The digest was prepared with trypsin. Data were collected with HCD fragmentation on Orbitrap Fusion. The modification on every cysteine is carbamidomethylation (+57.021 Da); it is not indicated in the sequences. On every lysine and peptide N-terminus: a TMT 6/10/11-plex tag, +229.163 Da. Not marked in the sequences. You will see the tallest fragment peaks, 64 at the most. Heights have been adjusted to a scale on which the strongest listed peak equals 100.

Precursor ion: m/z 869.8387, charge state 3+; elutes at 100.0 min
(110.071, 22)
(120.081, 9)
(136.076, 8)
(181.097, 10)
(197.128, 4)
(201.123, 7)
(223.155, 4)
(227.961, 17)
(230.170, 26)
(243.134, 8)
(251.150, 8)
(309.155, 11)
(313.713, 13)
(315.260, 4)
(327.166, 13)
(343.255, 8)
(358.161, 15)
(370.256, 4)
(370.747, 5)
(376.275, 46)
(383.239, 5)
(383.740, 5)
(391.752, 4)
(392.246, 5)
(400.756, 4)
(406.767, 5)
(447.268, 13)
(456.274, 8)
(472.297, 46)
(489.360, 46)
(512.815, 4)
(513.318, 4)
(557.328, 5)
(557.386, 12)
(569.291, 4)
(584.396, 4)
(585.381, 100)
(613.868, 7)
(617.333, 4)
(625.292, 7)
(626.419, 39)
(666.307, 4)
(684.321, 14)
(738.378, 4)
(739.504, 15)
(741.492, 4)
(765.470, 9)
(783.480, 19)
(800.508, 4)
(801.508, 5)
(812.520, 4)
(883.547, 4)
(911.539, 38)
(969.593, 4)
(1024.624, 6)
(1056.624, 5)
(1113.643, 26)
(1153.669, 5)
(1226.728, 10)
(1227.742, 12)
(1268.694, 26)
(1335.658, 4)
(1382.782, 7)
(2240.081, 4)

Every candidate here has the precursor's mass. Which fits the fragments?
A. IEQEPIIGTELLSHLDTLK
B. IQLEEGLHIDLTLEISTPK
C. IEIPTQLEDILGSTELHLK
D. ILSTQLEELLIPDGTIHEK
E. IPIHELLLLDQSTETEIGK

C, namely IEIPTQLEDILGSTELHLK.

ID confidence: 0.99
What each peak is: imm. H 110.071 | internal-LH-CO 223.155 | intact tag 230.170 | internal-EI 243.134 | internal-LH 251.150 | internal-PTQ-H2O 309.155 | y3^2 313.713 | a1 315.260 | internal-PTQ 327.166 | b1 343.255 | internal-LED 358.161 | y4^2 370.256 | y1 376.275 | b2 472.297 | y2 489.360 | y8^2 557.328 | a3 557.386 | internal-PTQLE 569.291 | b3 585.381 | y9^2 613.868 | y3 626.419 | internal-PTQLED 684.321 | y4 739.504 | b5-H2O 765.470 | b5 783.480 | a6 883.547 | b6 911.539 | y6 969.593 | b7 1024.624 | y7 1056.624 | y8 1113.643 | b8 1153.669 | y9 1226.728 | b9 1268.694